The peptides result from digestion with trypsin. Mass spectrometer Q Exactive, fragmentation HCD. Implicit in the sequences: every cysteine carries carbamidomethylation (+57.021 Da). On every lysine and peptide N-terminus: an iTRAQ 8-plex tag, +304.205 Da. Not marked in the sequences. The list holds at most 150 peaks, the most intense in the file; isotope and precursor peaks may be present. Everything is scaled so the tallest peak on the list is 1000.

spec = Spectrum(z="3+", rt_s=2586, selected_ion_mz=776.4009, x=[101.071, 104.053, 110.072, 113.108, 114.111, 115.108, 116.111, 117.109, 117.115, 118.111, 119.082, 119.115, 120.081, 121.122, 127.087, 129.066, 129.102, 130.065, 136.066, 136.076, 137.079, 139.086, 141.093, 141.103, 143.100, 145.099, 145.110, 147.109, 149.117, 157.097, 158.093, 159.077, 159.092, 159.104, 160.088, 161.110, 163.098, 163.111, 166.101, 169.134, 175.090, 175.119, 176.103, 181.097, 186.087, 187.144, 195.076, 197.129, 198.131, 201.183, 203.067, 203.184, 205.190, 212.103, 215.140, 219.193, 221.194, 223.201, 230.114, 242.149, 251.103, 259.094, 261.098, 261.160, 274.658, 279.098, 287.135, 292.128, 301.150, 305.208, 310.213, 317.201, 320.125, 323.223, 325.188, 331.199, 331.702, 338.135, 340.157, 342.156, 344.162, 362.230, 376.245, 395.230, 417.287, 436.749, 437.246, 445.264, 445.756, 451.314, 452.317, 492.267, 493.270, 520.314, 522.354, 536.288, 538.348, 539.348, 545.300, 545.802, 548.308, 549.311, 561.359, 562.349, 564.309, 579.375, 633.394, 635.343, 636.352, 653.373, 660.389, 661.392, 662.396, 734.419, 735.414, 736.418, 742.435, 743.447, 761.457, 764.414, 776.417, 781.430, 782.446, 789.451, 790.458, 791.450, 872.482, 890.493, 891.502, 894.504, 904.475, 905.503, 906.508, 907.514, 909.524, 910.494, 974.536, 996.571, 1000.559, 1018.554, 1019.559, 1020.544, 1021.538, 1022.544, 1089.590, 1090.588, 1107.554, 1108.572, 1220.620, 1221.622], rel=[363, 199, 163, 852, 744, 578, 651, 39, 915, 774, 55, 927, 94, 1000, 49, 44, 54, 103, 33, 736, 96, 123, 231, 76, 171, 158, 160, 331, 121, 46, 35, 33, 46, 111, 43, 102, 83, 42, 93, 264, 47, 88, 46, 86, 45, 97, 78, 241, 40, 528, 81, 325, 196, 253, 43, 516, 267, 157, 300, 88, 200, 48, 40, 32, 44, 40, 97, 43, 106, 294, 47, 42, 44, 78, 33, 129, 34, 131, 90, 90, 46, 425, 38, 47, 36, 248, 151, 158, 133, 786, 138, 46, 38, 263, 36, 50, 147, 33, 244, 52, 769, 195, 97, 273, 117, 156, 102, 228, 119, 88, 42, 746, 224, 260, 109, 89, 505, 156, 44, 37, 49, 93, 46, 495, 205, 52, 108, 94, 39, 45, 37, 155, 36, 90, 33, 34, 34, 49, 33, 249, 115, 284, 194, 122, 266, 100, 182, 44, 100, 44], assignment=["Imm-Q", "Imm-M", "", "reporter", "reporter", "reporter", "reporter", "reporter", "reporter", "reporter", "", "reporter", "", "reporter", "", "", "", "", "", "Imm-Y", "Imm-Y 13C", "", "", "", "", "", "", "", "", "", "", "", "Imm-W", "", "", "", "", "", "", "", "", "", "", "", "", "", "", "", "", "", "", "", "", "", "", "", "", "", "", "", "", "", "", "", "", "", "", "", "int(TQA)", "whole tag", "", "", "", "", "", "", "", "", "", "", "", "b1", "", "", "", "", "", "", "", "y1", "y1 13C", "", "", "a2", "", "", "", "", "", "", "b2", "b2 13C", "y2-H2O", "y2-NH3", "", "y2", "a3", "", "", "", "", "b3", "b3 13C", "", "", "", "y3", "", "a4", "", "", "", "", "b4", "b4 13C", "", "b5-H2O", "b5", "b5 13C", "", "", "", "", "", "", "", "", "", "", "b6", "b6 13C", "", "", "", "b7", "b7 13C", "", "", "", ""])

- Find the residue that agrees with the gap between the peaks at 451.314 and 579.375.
  The interval measures 128.061 and matches glutamine (Q), residue mass 128.059.

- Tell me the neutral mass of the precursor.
  2326.181 Da, calculated as (m/z − 1.00728) × 3.

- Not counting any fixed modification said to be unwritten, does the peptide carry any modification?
  The answer is yes: oxidation on M8.

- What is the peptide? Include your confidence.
  GWLQTQAM(+15.99)SDFYQK
Estimated probability: 99%

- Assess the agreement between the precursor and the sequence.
  Theoretical m/z 776.4032; mass error -2.9 ppm.

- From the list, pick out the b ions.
  b1, b2, b3, b4, b5, b6 and b7.

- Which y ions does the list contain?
  y1, y2 and y3.